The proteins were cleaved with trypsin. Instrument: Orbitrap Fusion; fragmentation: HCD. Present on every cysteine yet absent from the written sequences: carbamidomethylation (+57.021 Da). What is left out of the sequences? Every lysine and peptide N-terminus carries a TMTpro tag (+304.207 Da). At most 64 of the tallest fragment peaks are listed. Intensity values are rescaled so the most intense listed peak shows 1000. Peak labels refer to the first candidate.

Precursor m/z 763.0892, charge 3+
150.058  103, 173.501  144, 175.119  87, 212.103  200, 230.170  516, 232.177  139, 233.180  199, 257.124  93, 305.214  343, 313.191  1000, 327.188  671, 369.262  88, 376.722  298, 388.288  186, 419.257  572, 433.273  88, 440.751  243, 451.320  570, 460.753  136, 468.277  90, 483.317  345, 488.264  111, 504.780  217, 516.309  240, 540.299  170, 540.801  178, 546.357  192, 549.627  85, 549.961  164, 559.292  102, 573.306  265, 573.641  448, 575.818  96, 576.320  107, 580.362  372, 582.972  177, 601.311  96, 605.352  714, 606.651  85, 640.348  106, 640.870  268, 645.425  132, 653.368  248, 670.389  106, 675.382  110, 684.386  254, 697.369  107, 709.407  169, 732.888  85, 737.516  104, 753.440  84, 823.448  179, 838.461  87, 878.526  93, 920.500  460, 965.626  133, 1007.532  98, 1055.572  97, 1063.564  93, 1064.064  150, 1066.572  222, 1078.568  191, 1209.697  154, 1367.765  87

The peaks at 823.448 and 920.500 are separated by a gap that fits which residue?
The match is proline (P): gap 97.052, residue mass 97.053.

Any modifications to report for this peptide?
Modifications to report: none.

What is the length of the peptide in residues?
12 residues in total.

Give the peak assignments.
451.320 -> y1 +K, 580.362 -> y2 +E, 709.407 -> y3 +E, 823.448 -> y4 +N, 920.500 -> y5 +P, 460.753 -> y5(2+), 1007.532 -> y6 +S, 1078.568 -> y7 +A, 737.516 -> b1 +K, 369.262 -> b1(2+), 965.626 -> b3 +LD, 483.317 -> b3(2+), 1209.697 -> b5 +ED, 605.352 -> b5(2+), 640.870 -> b6(2+) +A, 1367.765 -> b7 +S, 684.386 -> b7(2+), 675.382 -> b7-18(2+), 305.214 -> tag ion

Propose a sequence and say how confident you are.
KLDEDASPNEEK, probability 99%

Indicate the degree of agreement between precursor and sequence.
The calculated m/z comes out at 763.0914, for an error of -2.9 ppm.